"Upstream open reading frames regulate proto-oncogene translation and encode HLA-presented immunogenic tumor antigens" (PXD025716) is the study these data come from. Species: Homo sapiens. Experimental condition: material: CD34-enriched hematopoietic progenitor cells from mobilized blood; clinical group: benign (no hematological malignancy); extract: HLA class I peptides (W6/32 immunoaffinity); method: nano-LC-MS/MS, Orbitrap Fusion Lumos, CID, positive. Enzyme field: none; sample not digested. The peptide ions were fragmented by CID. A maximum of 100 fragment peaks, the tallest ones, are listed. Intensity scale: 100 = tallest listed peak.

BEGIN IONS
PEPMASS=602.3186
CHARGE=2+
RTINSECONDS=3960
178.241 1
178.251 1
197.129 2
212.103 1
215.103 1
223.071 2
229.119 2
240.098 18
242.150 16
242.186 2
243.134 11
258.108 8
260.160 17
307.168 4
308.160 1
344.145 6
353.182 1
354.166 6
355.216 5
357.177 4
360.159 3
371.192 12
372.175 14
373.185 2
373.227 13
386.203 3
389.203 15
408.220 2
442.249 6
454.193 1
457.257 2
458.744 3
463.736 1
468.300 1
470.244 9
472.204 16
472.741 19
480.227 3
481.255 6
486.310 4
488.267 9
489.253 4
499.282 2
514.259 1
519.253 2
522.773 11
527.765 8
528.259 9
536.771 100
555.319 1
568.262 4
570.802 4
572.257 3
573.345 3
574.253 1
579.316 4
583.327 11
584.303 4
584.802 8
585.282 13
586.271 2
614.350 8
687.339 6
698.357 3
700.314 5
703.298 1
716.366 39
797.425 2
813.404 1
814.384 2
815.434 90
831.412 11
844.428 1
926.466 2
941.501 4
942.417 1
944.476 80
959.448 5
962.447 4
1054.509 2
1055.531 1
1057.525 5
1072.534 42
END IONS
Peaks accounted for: int DV (215.10), int DL (229.12), int EQ-H2O (240.10), y2-H2O (242.15), b2 (242.19), y2-NH3 (243.13), int EQ (258.11), y2 (260.16), int DLD (344.15), b3-H2O (355.22), int VEQ (357.18), int LMD (360.16), y3-H2O (371.19), y3-NH3 (372.18), b3 (373.23), y3 (389.20), b7 2+ (408.22), b8-H2O 2+ (463.74), b4-H2O (470.24), int DVEQ (472.20), b8 2+ (472.74), y4 (488.27), b9-H2O 2+ (527.77), b9-NH3 2+ (528.26), b9 2+ (536.77), b5-H2O (583.33), y5-H2O (585.28), y5-NH3 (586.27), b6-H2O (698.36), b6 (716.37), b7-H2O (797.43), y7-H2O (813.40), y7-NH3 (814.38), b7 (815.43), y7 (831.41), b8-H2O (926.47), b8 (944.48), y8 (962.45), y9-H2O (1057.53), b9 (1072.53)
Candidate: KLMDLDVEQL
Estimated confidence: good, 95%
Mods: none
Formula: C52H90N12O18S
Monoisotopic mass: 1202.6217 Da
Mass error: +0.8 ppm
Explained intensity: 82%
Backbone bonds with an ion: 6 of 9
Protein: Proliferating cell nuclear antigen (PCNA, P12004)
Residues: 117-126
Organism: Homo sapiens
Precursor neutral mass: 1202.623 Da